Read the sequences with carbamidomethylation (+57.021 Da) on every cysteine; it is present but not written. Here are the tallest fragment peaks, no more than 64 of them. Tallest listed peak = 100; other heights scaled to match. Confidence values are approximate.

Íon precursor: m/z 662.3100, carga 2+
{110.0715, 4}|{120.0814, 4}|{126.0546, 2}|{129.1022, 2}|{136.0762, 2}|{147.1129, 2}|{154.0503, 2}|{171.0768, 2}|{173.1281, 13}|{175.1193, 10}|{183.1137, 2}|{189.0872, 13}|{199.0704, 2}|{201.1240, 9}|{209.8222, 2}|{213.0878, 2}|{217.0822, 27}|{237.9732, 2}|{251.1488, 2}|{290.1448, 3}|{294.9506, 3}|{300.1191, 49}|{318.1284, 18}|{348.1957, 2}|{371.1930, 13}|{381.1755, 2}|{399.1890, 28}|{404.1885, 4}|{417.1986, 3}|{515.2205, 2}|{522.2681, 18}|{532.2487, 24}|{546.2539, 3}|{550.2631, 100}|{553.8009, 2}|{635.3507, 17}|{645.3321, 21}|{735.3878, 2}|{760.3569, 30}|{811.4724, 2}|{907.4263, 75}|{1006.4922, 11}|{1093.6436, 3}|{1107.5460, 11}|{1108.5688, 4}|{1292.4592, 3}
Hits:
1. SETVFDIQNDR [99%]
Elemental formula: C55H86N16O22 | Monoisotopic mass: 1322.6103 Da | Bond coverage: 9 of 10 | Organism: Homo sapiens | Residues whose order the peaks leave open: S1-E2
Peak annotations:
  120.0814 imm(F)
  173.1281 int. TV-CO
  175.1193 y1
  183.1137 int. TV-H2O
  189.0872 a2
  199.0704 b2-H2O
  201.1240 int. TV
  217.0822 b2
  290.1448 y2
  300.1191 b3-H2O
  318.1284 b3
  399.1890 b4-H2O
  404.1885 y3
  417.1986 b4
  515.2205 y4-NH3
  532.2487 y4
  546.2539 b5-H2O
  645.3321 y5
  760.3569 y6
  907.4263 y7
  1006.4922 y8
  1107.5460 y9

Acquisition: Sample from Homo sapiens. Ion dissociation was performed by HCD.